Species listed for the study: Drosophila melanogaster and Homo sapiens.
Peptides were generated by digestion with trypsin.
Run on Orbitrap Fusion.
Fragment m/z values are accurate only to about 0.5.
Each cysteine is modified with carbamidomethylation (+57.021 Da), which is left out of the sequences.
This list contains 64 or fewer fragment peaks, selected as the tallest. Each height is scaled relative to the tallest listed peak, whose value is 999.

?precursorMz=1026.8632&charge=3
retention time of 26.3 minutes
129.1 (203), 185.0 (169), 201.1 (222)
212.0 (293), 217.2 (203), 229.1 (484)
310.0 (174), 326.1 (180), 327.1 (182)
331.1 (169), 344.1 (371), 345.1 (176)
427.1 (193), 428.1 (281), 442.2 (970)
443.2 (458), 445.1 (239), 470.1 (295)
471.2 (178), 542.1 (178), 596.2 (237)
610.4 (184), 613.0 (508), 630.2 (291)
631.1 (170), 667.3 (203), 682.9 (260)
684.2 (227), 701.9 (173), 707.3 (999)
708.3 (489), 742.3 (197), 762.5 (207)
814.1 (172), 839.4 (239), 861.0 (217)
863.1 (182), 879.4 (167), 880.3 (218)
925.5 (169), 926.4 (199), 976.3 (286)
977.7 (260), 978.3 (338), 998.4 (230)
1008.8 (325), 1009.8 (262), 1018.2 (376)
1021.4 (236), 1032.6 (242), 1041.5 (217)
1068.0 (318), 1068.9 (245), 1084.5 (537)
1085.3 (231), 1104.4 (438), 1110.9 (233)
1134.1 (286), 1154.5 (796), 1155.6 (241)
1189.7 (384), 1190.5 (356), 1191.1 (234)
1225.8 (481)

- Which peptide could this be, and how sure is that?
  NNDTNAAATAALTNVLKGETTQATPPAPPTK
P(correct): 0.99

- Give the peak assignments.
  * 129.1 = y1-H2O
* 201.1 = a2
* 212.0 = b2-NH3
* 229.1 = b2
* 326.1 = b3-H2O
* 327.1 = b3-NH3 or y3-H2O
* 344.1 = b3
* 427.1 = b4-H2O
* 428.1 = b4-NH3
* 442.2 = y4
* 445.1 = b4
* 542.1 = b5-NH3
* 610.4 = y6
* 630.2 = b6
* 684.2 = b7-NH3
* 707.3 = y7
* 708.3 = y7+i
* 762.5 = y15²⁺
* 879.4 = y9
* 925.5 = y18²⁺
* 926.4 = b10-H2O
* 976.3 = y19²⁺
* 998.4 = b11-NH3
* 1032.6 = y20²⁺
* 1068.0 = y21²⁺
* 1154.5 = y23²⁺
* 1189.7 = y24²⁺

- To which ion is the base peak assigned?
  m/z 707.3, ion y7, the last 7 residues (PPAPPTK), charge 1+.